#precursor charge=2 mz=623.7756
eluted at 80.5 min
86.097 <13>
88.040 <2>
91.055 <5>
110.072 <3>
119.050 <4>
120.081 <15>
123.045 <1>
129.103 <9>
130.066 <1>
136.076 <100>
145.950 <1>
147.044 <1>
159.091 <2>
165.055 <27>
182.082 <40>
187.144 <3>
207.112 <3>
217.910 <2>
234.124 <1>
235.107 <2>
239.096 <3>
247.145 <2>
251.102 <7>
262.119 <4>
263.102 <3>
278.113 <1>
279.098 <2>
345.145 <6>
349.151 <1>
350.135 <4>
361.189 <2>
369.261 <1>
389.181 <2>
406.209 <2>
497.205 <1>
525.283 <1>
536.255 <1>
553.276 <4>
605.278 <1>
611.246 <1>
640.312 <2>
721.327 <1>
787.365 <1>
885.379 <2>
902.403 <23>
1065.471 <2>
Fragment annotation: 182.082: y1; 345.145: y2; 406.209: b3; 553.276: b4; 640.312: b5; 902.403: b7; 1065.471: b8; 389.181: b3-NH3; 536.255: b4-NH3; 885.379: b7-NH3; 525.283: a4; 207.112: internal FS-CO; 234.124: internal NF-CO; 235.107: internal FS; 251.102: internal DY-CO; 262.119: internal NF; 263.102: internal FD; 278.113: internal YN; 279.098: internal DY; 349.151: internal NFS; 350.135: internal SFD; 497.205: internal FSFD; 88.040: imm D; 120.081: imm F; 136.076: imm Y
Putative peptide: KYNFSFDYY (near certain)
Modifications: none | Molecular formula: C62H75N11O17 | Precursor mass error: +1.9 ppm | Organism: Homo sapiens | Neutral mass: 1245.537 Da | Order taken from the database: K1-N3, F6-D7

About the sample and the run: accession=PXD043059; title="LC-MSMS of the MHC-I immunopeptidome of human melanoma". The sample originates from Homo sapiens. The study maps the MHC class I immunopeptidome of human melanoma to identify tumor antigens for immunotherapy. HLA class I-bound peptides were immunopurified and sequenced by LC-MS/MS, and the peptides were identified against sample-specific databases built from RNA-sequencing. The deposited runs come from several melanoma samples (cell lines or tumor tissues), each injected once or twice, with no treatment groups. The peptides were measured without protease digestion. Instrument used: orbitrap.